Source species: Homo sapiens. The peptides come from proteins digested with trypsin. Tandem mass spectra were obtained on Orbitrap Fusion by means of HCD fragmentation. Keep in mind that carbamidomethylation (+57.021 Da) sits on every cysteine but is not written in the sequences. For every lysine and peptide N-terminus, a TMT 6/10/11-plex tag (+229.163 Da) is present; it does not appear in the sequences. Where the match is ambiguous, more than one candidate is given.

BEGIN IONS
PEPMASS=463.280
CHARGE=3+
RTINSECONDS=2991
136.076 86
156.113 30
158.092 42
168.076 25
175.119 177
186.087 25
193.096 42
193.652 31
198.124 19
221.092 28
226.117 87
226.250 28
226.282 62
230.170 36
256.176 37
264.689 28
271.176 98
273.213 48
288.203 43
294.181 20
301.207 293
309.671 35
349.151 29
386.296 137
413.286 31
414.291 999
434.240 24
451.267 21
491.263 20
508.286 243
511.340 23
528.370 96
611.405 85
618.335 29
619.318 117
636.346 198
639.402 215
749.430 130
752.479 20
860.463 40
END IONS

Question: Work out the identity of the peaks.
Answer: 175.119 (y1+ +R), 288.203 (y2+ +L), 451.267 (y3+ +Y), 508.286 (y4+ +G), 636.346 (y5+ +Q), 749.430 (y6+ +L), 301.207 (b1+ +A), 414.291 (b2+ +I), 511.340 (b3+ +P), 639.402 (b4+ +Q), 752.479 (b5+ +L), 158.092 (y1-NH3+), 271.176 (y2-NH3+), 434.240 (y3-NH3+), 491.263 (y4-NH3+), 619.318 (y5-NH3+), 860.463 (y7-NH3+), 273.213 (a1+), 386.296 (a2+), 611.405 (a4+), 186.087 (internal QG), 193.096 (internal GY-CO), 198.124 (internal PQ-CO), 221.092 (internal GY), 226.117 (internal PQ), 349.151 (internal QGY), 136.076 (immonium Y), 230.170 (cleaved tag)

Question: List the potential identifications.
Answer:
1) AIPQLQGYLR: 0.99

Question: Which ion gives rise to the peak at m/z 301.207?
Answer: The signal at m/z 301.207 corresponds to b1+, namely the first residue (A), charge 1+.

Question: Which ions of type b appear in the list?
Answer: b1, b2, b3, b4 and b5.

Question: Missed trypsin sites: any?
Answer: No, none.

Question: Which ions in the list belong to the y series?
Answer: y1, y2, y3, y4, y5 and y6.